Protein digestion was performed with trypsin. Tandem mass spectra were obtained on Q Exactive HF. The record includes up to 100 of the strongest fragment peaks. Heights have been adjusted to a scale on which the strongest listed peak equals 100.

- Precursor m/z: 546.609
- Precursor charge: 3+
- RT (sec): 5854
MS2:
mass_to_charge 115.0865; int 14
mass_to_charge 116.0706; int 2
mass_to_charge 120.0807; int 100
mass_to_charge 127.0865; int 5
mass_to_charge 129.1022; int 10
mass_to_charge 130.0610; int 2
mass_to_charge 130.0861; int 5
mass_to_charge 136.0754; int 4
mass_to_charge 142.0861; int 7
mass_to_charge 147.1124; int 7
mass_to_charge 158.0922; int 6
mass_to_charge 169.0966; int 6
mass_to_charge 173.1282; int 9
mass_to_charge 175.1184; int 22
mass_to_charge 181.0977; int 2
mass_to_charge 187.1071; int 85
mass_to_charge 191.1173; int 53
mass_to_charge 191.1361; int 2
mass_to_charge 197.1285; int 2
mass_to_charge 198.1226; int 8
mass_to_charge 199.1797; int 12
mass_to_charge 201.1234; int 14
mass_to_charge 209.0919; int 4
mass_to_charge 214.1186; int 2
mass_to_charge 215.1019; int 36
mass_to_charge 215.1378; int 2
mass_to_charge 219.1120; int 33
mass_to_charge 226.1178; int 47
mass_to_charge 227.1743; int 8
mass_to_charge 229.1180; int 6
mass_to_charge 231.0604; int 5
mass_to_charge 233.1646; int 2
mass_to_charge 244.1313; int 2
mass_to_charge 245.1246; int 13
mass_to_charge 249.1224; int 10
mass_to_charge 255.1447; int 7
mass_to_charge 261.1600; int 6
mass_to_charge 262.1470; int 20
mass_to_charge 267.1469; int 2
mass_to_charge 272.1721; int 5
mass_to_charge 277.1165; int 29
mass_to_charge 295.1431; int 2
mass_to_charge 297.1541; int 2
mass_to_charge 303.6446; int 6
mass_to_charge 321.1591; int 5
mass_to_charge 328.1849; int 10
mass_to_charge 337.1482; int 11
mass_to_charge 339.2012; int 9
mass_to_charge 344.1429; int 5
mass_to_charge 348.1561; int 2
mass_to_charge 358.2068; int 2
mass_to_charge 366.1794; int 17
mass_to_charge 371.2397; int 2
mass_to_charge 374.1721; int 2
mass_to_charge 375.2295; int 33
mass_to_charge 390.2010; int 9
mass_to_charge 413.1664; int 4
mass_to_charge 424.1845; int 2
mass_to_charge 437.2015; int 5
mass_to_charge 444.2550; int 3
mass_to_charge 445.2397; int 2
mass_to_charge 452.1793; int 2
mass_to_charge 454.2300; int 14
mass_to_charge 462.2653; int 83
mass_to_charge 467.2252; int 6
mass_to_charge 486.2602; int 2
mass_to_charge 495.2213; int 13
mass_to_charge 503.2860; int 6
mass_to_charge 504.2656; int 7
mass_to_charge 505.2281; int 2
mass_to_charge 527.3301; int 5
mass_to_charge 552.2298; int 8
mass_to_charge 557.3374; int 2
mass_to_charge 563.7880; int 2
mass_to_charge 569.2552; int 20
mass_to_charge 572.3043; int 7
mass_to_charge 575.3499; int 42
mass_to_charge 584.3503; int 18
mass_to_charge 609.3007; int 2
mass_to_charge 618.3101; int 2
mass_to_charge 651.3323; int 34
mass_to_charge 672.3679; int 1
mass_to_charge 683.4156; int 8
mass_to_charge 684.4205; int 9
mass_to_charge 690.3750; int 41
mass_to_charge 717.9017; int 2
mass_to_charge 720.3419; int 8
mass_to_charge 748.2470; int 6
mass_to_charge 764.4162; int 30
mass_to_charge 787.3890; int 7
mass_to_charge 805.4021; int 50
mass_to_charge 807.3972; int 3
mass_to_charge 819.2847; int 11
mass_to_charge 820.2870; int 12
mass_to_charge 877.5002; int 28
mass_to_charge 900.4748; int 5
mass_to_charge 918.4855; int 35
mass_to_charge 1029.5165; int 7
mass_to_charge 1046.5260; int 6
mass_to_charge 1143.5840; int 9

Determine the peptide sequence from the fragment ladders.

Precursor at m/z 546.609 and 3+, hence neutral mass 1636.805 Da.

y-ion series, C-terminus onward, starting at 19.018 (water plus a proton):
y1 175.1184: +156.1006 = R
y2 262.1470: +87.0286 = S
y3 375.2295: +113.0825 = L/I
y4 462.2653: +87.0358 = S
y5 575.3499: +113.0846 = L/I
y6 690.3750: +115.0251 = D
y7 805.4021: +115.0271 = D
y8 918.4855: +113.0834 = L/I
MH+ - last y ion: 719.33 = an open gap

b series, read from the N-terminus, starting from a proton (1.007):
b2 219.1120: +218.1047 = perhaps A + F (order unknown)
b3 366.1794: +147.0674 = F
b4 495.2213: +129.0419 = E

Between the cleavages of b 495.2213 and y 918.4855, by the precursor mass: 225.11 = perhaps P + Q (order unknown)

So far the sequence reads [218.1047]FE[225.11]LDDLSLSR, with masses in place of the unread parts. L is written for L/I.

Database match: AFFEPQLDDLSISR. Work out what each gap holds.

Gap 218.1047 -> AF (218.106)
Gap 225.11 -> PQ (225.111)
Whole peptide: calculated 1636.810 Da, measured 1636.805.

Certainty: 99%
Peaks accounted for: y1 +R at 175.1184, y2 +S at 262.1470, y3 +I at 375.2295, y4 +S at 462.2653, y5 +L at 575.3499, y6 +D at 690.3750, y7 +D at 805.4021, y8 +L at 918.4855, y10²⁺ +PQ at 572.3043, b2 +AF at 219.1120, b3 +F at 366.1794, b4 +E at 495.2213, y1-NH3 at 158.0922, y2-NH3 at 245.1246, y3-NH3 at 358.2068, y4-H2O at 444.2550, y4-NH3 at 445.2397, y5-H2O at 557.3374, y6-H2O at 672.3679, y7-H2O at 787.3890, y8-H2O at 900.4748, y9-NH3 at 1029.5165, y10-NH3²⁺ at 563.7880, a2 at 191.1173, a4 at 467.2252, internal LS-CO at 173.1282, internal PQ-CO at 198.1226, internal LS at 201.1234, internal PQ at 226.1178, internal LD at 229.1180, internal DD at 231.0604, internal FE-CO at 249.1224, internal FF-CO at 267.1469, internal FE at 277.1165, internal FF at 295.1431, internal PQL at 339.2012, internal LDD at 344.1429, internal FEP at 374.1721, internal FFE at 424.1845, internal PQLD at 454.2300, internal PQLDD at 569.2552, immonium F at 120.0807